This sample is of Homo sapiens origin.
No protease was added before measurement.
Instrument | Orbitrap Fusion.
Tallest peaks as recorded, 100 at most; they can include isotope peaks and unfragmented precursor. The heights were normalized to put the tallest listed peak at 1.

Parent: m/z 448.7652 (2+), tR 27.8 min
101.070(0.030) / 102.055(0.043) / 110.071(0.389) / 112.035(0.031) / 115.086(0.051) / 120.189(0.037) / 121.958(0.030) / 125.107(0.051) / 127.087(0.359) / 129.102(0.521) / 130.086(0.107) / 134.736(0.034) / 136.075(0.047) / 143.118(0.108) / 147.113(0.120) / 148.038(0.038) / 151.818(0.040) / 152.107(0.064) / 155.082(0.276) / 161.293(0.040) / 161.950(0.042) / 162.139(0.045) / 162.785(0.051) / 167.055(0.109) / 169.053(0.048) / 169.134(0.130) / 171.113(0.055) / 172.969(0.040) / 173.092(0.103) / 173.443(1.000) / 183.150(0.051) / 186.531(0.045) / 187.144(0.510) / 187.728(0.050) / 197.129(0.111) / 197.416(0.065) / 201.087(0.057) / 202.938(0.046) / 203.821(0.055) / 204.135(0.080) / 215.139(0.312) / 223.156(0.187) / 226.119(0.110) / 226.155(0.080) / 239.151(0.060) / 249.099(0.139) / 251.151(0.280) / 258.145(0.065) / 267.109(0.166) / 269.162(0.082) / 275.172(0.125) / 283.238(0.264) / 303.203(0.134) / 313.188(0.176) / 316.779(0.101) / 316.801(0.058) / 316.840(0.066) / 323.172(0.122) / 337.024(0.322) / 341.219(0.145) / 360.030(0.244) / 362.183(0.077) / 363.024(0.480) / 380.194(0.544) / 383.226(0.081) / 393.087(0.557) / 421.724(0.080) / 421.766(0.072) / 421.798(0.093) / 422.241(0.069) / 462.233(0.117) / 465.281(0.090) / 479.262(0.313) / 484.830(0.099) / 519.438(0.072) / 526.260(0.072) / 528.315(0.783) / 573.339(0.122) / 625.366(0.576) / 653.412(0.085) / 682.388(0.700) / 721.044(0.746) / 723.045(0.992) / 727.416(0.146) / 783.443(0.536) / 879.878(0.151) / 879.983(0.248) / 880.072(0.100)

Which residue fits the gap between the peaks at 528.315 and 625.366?
That is a gap of 97.051, so it matches proline (P) (residue mass 97.053).

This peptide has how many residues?
Number of residues: 9.

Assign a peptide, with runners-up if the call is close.
1. LTGPPQVGK [very strong, 99%]

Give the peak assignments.
101.07: imm Q; 129.10: y1-18; 130.09: y1-17; 147.11: y1; 187.14: a2; 197.13: b2-18; 204.14: y2; 215.14: b2; 303.20: y3; 313.19: y6^2; 323.17: int. PPQ; 380.19: int. GPPQ; 422.24: int. PPQV; 479.26: int. PPQVG; 528.32: y5; 625.37: y6; 682.39: y7; 783.44: y8

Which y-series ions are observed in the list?
y1, y2, y3, y5, y6, y7 and y8.

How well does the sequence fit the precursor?
+3.5 ppm, based on a calculated m/z of 448.7636.